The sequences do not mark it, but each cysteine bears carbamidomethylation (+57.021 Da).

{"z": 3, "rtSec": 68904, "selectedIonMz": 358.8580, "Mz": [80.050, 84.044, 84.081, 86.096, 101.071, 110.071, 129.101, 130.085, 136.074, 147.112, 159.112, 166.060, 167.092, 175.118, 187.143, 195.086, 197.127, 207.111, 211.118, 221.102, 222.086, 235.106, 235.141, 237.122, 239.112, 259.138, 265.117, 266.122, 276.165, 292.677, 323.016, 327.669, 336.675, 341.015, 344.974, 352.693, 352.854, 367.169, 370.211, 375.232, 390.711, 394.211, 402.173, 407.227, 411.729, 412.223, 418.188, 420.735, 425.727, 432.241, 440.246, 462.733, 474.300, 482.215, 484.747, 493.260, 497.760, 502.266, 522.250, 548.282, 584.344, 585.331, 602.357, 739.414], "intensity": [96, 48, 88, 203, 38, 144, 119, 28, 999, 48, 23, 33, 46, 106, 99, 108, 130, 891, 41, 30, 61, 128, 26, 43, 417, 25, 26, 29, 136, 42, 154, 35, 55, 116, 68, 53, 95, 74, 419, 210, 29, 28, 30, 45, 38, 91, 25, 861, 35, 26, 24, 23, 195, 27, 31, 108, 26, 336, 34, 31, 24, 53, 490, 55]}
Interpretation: AYTHQVVTR
Certainty: 99%
Other contenders: n/a
Mods: none
Elemental formula: C47H75N15O14
Calculated monoisotopic mass: 1073.5618 Da
Mass error: -8.9 ppm
Matched intensity: 76%
Backbone bonds with an ion: 8 of 8
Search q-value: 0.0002
Measured neutral mass: 1073.552 Da
Annotation: 136.074 immonium Y, 207.111 a2, 420.735 y7 2+, 602.357 y5, 370.211 y6 2+, 239.112 int. TH, 502.266 y8 2+, 375.232 y3, 474.300 y4, 110.071 immonium H, 276.165 y2, 235.106 b2, 493.260 y8-H2O 2+, 175.118 y1, 352.854 precursor-H2O 3+, 412.223 y7-NH3 2+, 367.169 int. THQ, 739.414 y6, 585.331 y5-NH3, 84.044 immonium Q-NH3, 237.122 int. YT-CO, 292.677 y5-H2O 2+, 211.118 int. TH-CO, 101.071 immonium Q, 411.729 y7-H2O 2+, 402.173 int. YTH, 221.102 int. TH-H2O, 266.122 int. HQ, 265.117 int. YT, 259.138 y2-NH3, 584.344 y5-H2O

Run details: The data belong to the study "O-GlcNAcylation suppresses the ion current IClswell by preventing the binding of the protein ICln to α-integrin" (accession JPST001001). Sample: Homo sapiens. The peptides come from proteins digested with trypsin. Instrument: Q Exactive.